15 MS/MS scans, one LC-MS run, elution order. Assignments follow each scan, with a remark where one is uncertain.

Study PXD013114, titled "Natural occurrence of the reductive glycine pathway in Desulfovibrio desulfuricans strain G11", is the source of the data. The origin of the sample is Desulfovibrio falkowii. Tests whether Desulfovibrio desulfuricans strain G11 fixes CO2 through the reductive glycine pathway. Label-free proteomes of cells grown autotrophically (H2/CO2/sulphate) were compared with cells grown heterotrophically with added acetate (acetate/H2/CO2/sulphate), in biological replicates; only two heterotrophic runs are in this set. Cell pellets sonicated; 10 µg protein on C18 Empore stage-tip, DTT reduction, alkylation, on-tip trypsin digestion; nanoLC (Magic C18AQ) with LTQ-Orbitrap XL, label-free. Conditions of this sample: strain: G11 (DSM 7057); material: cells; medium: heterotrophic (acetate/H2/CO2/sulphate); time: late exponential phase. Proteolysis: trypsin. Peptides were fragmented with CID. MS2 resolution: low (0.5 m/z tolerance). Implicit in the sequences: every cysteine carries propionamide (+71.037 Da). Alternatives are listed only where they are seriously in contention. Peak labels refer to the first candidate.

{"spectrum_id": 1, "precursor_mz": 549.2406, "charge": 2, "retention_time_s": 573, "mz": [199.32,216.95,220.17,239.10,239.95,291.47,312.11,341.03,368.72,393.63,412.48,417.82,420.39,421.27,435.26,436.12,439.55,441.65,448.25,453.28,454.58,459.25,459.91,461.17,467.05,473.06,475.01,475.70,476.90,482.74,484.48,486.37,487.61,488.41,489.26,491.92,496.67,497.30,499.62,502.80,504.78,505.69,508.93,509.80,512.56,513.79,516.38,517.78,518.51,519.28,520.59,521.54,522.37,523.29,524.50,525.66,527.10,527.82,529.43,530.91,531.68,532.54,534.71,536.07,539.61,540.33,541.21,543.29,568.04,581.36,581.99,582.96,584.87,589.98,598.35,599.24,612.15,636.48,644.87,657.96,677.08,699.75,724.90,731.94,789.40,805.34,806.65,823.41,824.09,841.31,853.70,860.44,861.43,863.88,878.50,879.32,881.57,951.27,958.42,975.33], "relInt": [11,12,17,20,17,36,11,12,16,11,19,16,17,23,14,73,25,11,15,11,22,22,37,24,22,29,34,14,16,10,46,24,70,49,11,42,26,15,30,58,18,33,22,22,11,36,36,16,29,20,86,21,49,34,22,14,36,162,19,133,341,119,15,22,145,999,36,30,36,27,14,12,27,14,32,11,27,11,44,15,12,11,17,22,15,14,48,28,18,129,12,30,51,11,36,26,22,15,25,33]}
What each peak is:
ion	m/z
y4	436.12
y7 +FEE	841.31
b7	878.50
y7-H2O	823.41
b2-H2O	239.10
b7-H2O	860.44
b7-NH3	861.43
b8-NH3	975.33
parent-H2O++	540.33
Proposed peptide: QKFEESENS
ID confidence: low
Also possible: nothing close

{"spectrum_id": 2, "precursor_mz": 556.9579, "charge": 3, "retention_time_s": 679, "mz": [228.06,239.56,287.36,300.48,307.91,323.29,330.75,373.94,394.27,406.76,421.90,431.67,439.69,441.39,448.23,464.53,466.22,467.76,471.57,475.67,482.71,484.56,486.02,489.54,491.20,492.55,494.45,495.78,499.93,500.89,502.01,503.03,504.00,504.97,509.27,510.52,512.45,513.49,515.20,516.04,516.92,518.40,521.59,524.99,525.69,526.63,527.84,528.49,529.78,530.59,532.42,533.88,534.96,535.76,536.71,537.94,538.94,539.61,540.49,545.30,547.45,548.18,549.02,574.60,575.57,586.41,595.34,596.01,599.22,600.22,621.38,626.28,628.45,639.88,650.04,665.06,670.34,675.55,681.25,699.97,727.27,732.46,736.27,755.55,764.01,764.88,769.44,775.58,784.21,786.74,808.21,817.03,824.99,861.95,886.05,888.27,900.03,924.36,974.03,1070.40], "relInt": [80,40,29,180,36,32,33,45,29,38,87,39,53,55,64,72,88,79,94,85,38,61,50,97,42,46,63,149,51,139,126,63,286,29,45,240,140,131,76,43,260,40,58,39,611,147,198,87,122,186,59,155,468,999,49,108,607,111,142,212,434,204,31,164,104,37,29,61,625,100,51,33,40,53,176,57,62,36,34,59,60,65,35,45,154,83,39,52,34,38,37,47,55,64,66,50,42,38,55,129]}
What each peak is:
ion	m/z
y7	599.22
y7++	300.48
y8 +A	670.34
y13++	650.04
y15++ +EV	764.01
b6	628.45
b10	1070.40
b10++	535.76
y11-H2O++	512.45
y7 M+1	600.22
Proposed peptide: AAEVRTEQNAPAAAAAK
ID confidence: low
Also possible: nothing close

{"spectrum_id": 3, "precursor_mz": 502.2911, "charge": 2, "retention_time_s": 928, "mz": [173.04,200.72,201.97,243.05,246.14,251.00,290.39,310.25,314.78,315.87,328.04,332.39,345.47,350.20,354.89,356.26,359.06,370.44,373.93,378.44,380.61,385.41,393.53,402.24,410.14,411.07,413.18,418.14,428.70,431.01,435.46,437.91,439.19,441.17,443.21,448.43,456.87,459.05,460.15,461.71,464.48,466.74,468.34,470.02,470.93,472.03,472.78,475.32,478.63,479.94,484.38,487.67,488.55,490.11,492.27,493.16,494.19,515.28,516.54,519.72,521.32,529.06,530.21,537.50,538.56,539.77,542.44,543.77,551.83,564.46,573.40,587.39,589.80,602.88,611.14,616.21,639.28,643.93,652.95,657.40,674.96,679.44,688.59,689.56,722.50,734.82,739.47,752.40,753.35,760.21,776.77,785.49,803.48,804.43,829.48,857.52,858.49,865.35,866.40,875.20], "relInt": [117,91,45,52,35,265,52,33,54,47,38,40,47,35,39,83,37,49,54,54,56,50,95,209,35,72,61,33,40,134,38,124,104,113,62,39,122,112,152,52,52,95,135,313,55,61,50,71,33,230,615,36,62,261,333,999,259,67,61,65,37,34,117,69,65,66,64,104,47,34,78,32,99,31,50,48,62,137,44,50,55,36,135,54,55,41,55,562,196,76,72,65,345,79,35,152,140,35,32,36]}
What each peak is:
ion	m/z
y3 +GKK	332.39
y4 +K	460.15
y5 +L	573.40
y6 +D	688.59
y7 +D	803.48
y7++	402.24
y8++ +L	459.05
b4	431.01
b8	857.52
y7-H2O	785.49
b4-H2O	413.18
a2	173.04
parent-H2O++	493.16
y6 M+1	689.56
y7 M+1	804.43
Proposed peptide: SLDDLKGKK
ID confidence: high
Also possible: nothing close
Precursor mass error: -3.3 ppm
Bond coverage: 7 of 8
Source protein: Basic amino acid ABC transporter substrate-binding protein (Defa_19480, A0ABQ0E9M1)
Location: 123-131
Order taken from the database: G7-K8

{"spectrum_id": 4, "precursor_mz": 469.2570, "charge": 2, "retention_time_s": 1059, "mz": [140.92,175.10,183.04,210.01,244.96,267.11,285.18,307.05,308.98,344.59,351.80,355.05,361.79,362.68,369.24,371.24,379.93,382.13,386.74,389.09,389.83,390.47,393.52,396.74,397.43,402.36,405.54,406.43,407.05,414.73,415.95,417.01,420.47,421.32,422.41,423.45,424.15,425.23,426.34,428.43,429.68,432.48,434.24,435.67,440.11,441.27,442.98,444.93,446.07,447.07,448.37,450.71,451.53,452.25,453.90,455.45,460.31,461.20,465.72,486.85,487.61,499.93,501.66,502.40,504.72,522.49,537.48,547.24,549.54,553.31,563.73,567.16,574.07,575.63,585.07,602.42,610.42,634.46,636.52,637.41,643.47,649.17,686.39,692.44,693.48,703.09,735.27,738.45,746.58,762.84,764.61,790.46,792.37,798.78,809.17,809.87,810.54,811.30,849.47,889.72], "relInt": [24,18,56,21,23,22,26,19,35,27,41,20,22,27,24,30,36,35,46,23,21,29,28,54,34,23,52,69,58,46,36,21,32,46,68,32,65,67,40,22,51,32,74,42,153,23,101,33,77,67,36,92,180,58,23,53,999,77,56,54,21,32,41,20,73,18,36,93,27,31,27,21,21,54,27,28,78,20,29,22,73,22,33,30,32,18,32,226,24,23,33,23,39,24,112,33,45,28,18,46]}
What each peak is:
ion	m/z
y1 +R	175.10
y6	738.45
y7 +A	809.17
b4	434.24
b5 +L	547.24
parent-H2O++	460.31
Proposed peptide: KAYALTDR
ID confidence: moderate
Also possible: nothing close

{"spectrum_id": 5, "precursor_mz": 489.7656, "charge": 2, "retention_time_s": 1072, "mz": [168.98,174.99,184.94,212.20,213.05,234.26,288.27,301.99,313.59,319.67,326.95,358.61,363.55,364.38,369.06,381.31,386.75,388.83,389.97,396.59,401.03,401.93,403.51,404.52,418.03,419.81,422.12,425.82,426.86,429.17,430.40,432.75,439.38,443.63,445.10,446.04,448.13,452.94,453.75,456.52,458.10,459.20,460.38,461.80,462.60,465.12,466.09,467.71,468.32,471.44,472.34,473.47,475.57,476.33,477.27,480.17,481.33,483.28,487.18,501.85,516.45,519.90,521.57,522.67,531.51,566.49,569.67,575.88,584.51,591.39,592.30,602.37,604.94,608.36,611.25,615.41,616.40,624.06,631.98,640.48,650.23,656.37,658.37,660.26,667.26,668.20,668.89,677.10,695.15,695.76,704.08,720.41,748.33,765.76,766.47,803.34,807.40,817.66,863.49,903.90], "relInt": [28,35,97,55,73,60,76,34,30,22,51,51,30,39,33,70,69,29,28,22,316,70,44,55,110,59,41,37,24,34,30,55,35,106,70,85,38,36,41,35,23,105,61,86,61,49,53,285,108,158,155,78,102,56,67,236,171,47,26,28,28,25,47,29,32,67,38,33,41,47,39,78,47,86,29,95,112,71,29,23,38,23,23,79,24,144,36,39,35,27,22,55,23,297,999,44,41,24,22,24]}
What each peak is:
ion	m/z
y7	766.47
y7-H2O	748.33
Proposed peptide: IVAEYQGAK
ID confidence: moderate
Also possible: nothing close

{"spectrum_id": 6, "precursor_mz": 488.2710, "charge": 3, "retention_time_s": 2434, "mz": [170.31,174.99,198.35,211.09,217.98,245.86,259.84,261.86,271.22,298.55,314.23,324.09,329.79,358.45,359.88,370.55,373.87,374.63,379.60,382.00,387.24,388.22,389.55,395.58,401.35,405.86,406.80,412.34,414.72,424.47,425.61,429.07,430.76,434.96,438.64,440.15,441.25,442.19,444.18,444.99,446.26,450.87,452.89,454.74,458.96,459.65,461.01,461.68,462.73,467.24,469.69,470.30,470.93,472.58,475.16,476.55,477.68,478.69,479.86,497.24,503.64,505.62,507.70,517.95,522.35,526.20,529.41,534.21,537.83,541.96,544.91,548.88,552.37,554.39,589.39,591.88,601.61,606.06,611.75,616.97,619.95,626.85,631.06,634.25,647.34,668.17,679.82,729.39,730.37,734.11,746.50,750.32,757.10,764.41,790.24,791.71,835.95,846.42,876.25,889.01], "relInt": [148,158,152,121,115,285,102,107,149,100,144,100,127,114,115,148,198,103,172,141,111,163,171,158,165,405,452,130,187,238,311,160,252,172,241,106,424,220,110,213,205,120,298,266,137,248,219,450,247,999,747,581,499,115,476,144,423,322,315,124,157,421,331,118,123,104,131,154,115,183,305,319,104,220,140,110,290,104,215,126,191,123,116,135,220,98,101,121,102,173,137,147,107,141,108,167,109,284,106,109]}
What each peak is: none
Proposed peptide: not identified

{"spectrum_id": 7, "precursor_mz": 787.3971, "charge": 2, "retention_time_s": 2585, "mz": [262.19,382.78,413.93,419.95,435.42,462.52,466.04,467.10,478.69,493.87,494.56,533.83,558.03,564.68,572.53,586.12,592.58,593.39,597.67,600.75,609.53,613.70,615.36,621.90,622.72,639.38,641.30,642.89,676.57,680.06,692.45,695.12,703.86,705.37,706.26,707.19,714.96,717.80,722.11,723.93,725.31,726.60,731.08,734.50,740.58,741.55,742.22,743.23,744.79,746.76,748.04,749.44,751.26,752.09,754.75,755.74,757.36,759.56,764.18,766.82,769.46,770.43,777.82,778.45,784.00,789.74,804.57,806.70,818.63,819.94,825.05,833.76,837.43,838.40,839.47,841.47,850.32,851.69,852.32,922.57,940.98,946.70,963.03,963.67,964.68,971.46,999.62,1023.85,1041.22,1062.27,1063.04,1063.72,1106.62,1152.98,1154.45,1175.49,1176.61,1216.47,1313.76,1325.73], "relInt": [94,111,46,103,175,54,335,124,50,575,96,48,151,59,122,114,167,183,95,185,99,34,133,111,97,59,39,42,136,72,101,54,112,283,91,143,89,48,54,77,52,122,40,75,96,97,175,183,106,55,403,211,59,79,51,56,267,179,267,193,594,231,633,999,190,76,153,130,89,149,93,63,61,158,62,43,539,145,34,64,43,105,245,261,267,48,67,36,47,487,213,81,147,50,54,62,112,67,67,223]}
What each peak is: none
Proposed peptide: unknown

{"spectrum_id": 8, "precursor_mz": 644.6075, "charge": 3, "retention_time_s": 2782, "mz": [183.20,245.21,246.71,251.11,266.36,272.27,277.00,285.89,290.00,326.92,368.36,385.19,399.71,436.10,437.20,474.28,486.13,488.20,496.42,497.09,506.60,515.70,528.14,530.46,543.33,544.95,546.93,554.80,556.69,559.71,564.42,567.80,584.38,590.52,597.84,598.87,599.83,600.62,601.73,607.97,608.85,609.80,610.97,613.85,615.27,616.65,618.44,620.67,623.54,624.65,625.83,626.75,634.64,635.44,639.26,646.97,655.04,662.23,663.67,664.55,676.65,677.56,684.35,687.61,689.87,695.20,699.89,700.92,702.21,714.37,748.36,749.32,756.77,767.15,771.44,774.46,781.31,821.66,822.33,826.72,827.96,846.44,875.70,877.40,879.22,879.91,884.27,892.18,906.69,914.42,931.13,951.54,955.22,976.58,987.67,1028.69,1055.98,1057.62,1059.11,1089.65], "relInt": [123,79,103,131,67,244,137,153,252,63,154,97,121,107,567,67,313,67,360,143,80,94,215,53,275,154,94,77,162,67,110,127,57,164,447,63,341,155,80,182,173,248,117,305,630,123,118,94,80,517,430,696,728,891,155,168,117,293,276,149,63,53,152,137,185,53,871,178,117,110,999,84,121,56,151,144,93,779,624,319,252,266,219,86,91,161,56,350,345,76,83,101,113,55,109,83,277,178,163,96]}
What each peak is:
ion	m/z
y8++	486.13
y13++	699.89
y14++ +P	748.36
y15++ +F	821.66
b2 +CD	290.00
b3 +F	437.20
b12++	663.67
b16-H2O++	884.27
Proposed peptide: CDFPGGSPEDSYESSRK
ID confidence: low
Also possible: nothing close

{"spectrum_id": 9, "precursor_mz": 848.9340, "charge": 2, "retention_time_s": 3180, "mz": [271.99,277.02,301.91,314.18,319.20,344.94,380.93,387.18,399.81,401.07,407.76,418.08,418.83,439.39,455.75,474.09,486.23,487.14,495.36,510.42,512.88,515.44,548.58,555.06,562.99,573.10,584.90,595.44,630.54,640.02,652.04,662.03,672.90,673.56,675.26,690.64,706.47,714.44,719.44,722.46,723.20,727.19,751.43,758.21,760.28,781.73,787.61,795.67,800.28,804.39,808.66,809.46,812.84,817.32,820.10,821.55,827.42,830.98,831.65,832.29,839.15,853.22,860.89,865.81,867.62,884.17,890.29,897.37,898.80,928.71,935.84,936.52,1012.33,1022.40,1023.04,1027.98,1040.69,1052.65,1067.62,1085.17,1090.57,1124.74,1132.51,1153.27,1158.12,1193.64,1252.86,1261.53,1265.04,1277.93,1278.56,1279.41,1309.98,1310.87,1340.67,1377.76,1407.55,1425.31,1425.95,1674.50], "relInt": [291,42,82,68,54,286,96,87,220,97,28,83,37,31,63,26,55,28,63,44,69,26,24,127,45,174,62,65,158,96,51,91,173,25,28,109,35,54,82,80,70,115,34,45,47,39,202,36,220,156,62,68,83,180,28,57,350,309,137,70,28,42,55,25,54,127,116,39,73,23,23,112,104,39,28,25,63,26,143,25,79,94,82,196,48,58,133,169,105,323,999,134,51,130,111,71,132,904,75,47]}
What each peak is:
ion	m/z
y2 +PR	271.99
y3 +D	387.18
y4 +V	486.23
y7 +DAQ	800.28
y10 +PGL	1067.62
y13 +SEG	1340.67
y14++ +S	714.44
b6	573.10
b8 +GP	727.19
b10 +GL	897.37
b11 +D	1012.33
b15	1425.31
b6-H2O	555.06
b15-H2O	1407.55
Proposed peptide: VAVSSEGPGLDAQVDPR
ID confidence: high
Also possible: nothing close
Precursor mass error: +6.3 ppm
Bond coverage: 10 of 16
Source protein: NifB/NifX family molybdenum-iron cluster-binding protein (Defa_03290, A0ABQ0E5B5)
Location: 3-19
Order taken from the database: V1-V3, S5-E6, G9-L10, A12-Q13, P16-R17

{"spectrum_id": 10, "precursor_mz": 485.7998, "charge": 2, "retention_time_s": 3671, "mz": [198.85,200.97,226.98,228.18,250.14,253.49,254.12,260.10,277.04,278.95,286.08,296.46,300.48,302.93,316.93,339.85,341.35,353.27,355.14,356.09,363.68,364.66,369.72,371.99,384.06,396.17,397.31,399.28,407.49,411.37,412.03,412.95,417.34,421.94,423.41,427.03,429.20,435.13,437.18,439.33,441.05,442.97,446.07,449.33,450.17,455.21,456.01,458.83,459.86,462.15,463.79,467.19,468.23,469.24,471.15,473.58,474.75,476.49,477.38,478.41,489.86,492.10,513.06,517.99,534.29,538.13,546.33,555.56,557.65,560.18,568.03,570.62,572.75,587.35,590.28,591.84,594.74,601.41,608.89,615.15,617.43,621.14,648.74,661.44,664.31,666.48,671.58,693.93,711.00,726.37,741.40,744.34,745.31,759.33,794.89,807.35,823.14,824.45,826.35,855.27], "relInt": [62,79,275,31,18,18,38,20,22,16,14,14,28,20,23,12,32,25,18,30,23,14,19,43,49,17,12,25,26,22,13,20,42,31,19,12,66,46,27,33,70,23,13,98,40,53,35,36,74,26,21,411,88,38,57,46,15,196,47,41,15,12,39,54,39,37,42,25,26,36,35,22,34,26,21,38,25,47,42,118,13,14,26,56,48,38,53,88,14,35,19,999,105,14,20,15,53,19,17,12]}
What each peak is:
ion	m/z
y2 +IK	260.10
y6	615.15
y7 +E	744.34
b2 +LL	226.98
parent-H2O++	476.49
y7 M+1	745.31
Proposed peptide: LLEANGIIK
ID confidence: low
Also possible: nothing close

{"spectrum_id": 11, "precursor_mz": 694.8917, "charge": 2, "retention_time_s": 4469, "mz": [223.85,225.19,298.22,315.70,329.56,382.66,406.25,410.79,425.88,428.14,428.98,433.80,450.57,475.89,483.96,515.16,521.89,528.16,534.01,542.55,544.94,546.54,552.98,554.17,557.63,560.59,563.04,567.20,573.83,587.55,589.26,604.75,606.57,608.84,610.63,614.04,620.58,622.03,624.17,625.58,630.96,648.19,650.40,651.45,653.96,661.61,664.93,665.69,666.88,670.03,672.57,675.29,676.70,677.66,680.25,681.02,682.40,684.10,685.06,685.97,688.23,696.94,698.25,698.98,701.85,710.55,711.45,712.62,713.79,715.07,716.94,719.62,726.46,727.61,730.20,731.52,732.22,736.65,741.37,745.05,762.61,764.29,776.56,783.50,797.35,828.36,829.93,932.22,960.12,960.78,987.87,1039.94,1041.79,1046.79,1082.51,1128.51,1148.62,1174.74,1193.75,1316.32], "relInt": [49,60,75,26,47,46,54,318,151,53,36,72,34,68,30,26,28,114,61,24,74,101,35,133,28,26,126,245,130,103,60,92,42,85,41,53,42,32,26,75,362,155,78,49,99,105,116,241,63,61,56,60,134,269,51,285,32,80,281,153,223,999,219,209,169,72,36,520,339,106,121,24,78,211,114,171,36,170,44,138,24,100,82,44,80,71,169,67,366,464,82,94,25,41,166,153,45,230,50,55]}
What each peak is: none
Proposed peptide: no reliable match

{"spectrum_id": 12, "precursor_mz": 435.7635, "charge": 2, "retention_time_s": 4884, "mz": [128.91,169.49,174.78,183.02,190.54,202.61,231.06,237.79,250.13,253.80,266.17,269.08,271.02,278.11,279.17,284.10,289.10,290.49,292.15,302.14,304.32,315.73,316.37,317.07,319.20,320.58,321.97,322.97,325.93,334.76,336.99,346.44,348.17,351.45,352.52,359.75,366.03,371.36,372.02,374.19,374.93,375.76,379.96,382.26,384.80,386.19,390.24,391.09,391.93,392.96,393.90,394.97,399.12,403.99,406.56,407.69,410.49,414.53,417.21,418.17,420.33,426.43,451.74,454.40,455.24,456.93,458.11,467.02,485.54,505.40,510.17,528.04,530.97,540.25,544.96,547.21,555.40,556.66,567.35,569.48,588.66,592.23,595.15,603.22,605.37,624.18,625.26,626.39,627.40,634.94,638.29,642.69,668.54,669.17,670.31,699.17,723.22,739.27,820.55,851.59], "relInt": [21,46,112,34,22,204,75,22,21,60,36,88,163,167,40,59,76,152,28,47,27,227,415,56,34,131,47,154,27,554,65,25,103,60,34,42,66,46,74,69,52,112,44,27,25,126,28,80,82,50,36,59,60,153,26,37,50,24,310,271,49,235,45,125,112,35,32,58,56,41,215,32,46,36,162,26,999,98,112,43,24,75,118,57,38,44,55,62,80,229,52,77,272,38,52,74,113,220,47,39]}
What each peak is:
ion	m/z
y5	555.40
y5++	278.11
y6 +L	668.54
y6++	334.76
y7 +A	739.27
b3 +MAL	316.37
b6 +PVL	625.26
Proposed peptide: MALPVLAR
ID confidence: moderate
Also possible: nothing close

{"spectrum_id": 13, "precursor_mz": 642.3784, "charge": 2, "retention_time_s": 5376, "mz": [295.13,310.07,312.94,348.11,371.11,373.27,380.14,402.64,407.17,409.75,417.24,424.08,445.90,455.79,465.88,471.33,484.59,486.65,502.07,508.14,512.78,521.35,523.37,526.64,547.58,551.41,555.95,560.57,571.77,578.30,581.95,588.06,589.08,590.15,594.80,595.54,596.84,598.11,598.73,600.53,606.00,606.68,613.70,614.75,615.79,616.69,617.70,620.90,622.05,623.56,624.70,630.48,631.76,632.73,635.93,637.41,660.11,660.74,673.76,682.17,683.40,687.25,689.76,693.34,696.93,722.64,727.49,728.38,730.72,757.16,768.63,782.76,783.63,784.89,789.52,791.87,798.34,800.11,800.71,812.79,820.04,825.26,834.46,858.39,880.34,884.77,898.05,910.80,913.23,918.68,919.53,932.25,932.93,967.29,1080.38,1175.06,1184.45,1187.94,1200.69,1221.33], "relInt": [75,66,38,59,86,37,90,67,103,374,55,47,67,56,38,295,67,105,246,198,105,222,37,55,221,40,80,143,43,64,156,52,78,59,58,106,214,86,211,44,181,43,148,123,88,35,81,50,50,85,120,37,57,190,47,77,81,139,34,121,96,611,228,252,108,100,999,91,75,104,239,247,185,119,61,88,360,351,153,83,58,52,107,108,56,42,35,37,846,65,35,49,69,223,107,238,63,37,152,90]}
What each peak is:
ion	m/z
y7	687.25
y8 +L	800.11
y9 +L	913.23
y12++ +TVV	606.68
b4	371.11
b10	967.29
b11 +L	1080.38
Proposed peptide: ATVVLLPDTGLGK
ID confidence: low
Also possible: nothing close

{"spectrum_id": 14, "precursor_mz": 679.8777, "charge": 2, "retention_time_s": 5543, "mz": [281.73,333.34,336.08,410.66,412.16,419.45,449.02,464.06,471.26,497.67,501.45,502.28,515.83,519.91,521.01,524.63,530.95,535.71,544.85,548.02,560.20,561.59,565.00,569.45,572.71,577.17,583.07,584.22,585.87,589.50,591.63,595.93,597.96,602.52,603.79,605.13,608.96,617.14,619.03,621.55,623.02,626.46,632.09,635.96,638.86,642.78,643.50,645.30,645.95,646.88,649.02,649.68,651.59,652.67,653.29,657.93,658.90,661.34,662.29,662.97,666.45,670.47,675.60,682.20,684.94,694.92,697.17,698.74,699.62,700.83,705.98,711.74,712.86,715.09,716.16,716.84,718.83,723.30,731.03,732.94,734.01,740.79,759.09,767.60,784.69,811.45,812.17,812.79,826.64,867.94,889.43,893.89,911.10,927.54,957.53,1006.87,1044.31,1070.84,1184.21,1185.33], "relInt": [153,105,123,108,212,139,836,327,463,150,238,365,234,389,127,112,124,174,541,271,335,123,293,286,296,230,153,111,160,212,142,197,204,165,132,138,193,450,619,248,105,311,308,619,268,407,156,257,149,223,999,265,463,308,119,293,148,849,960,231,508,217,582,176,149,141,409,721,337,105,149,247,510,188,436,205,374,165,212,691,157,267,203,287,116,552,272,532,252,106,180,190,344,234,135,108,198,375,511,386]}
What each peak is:
ion	m/z
y7	811.45
b3 +GYD	336.08
b4 +I	449.02
b5 +V	548.02
b7 +QG	732.94
b11	1184.21
b7-H2O	715.09
b8-H2O	812.17
b7 M+1	734.01
b11 M+1	1185.33
Proposed peptide: GYDIVQGPQLLR
ID confidence: very low
Also possible: nothing close

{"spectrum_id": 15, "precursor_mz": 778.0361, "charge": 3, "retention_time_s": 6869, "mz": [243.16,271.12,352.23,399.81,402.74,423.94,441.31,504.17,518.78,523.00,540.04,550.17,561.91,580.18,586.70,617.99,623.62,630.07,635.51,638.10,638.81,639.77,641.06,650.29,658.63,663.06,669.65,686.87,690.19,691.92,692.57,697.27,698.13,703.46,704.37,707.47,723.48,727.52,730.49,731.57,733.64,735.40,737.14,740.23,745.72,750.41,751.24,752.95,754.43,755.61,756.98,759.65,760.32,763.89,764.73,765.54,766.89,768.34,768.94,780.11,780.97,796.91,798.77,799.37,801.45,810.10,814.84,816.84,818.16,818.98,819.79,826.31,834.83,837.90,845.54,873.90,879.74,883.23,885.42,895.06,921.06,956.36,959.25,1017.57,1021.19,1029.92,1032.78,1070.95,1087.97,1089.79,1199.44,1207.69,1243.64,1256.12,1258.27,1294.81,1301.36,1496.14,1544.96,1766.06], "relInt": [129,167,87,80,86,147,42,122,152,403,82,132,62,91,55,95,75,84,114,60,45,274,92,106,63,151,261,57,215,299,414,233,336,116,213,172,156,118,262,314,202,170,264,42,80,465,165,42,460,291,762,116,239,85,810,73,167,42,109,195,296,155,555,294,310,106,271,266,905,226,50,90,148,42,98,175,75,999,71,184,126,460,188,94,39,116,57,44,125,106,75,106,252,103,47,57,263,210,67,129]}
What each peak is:
ion	m/z
y9	1017.57
y11 +PE	1243.64
y13++ +TY	754.43
y15++ +AG	818.16
y16++ +E	883.23
y17++ +F	956.36
y19++ +DF	1087.97
b6	697.27
b7 +A	768.34
b12++	658.63
b5-H2O	550.17
b7-H2O	750.41
a7	740.23
b19++ or y18++	1029.92
b7-H2O M+1	751.24
Proposed peptide: SADFFEAGTYPEITFASSHVR
ID confidence: high
Also possible: nothing close
Precursor mass error: +2.4 ppm
Bond coverage: 8 of 20
Source protein: YceI family protein (Defa_26540, A0ABQ0EC47)
Location: 70-90
Order taken from the database: S1-A2, D3-F4, T9-Y10, P11-E12, I13-R21